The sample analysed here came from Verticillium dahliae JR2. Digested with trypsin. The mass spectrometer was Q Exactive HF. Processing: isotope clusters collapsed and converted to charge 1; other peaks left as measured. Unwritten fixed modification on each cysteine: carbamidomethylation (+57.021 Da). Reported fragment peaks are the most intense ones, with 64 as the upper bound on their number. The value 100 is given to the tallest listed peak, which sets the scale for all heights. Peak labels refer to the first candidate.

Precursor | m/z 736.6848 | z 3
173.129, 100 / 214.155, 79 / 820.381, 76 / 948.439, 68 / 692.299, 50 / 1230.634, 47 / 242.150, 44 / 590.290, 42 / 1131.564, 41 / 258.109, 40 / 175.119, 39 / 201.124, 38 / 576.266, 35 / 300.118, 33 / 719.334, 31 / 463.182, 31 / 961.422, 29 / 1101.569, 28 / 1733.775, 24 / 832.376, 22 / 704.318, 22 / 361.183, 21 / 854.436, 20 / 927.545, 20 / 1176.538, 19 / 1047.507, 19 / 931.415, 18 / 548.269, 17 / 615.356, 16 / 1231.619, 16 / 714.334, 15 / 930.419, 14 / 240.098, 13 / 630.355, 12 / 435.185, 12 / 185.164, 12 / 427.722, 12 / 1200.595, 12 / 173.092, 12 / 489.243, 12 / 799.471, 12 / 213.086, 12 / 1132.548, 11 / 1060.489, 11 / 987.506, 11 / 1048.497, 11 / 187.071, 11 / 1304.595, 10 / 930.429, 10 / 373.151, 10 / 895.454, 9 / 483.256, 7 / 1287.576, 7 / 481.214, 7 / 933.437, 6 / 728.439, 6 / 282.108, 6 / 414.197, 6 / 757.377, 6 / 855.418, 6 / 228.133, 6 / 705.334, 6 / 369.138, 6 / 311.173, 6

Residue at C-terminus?
R, that is, arginine.

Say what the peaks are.
- 175.119: y_1 +R
- 361.183: y_3 +AD
- 489.243: y_4 +Q
- 590.290: y_5 +T
- 719.334: y_6 +E
- 820.381: y_7 +T
- 948.439: y_8 +Q
- 1047.507: y_9 +V
- 1176.538: y_10 +E
- 1304.595: y_11 +Q
- 201.124: b_2 +TV
- 930.429: y_8-H2O
- 931.415: y_8-NH3
- 1287.576: y_11-NH3
- 173.129: a_2
- 282.108: internal-PSD-H2O
- 300.118: internal-PSD
- 463.182: internal-PSDY
- 576.266: internal-PSDYL

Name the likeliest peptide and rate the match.
1. TVPSDYLQQEVQTETQADR (0.99)

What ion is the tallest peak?
The ion observed at m/z 173.129 is a_2. It represents the first 2 residues (TV), charge 1+, minus CO.

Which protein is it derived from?
Mitochondrial outer membrane protein OM14 C-terminal domain-containing protein (VDGE_08267, A0A444S0Z7), residues 103 to 121; the same sequence is also encoded elsewhere (other genes: 1).